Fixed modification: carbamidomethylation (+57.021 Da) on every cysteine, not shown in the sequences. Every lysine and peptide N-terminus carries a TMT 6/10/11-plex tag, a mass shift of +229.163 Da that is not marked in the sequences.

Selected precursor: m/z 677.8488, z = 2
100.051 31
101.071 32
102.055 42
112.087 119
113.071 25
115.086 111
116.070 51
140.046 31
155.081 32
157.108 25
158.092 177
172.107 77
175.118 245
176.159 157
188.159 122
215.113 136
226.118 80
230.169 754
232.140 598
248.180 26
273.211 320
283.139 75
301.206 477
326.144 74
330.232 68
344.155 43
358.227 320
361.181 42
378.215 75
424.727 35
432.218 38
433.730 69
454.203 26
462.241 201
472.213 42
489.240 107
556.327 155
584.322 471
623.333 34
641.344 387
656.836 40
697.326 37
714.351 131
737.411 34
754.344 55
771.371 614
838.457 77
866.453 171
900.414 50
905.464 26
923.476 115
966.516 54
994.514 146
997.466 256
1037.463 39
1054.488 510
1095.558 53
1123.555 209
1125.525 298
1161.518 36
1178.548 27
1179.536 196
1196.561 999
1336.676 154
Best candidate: AGPQ(+0.98)GPQGAEGR
Estimated probability: 99%
Lower-ranked matches: n/a
Mass error: -0.7 ppm
Bonds covered: 10 of 11
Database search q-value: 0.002
Protein: Fibrillar collagen NC1 domain-containing protein (NEMVEDRAFT_v1g205652, A7S288)
Observed mass: 1353.683 Da
Peak assignments: tag ion (230.169) | y8 (771.371) | y2 (232.140) | y11 (1054.488) | b1 (301.206) | b4 (584.322) | b5 (641.344) | b2 (358.227) | a1 (273.211) | y10 (997.466) | y1 (175.118) | b10 (1123.555) | y1-NH3 (158.092) | b7 (866.453) | a4 (556.327) | b9 (994.514) | y2-NH3 (215.113) | y7 (714.351) | imm. R-NH3 (112.087) | b8 (923.476) | y5 (489.240) | internal-PQ (226.118) | a7 (838.457) | internal-GPQ (283.139) | a2 (330.232) | y8-NH3 (754.344) | a9 (966.516) | a10 (1095.558) | y9 (900.414) | y3-NH3 (344.155) | y5-NH3 (472.213) | imm. E (102.055) | y3 (361.181) | y11-NH3 (1037.463) | y4 (432.218) | y7-NH3 (697.326) | b5-H2O (623.333) | internal-GP (155.081) | imm. Q (101.071) | b8-H2O (905.464) | y1-H2O (157.108)

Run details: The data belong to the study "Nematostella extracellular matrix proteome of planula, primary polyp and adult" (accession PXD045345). The origin of the sample is Nematostella vectensis. Conditions of this sample: material: decellularized mesoglea (extracellular matrix). Digestion: trypsin. The experiment used Q Exactive as its mass spectrometer.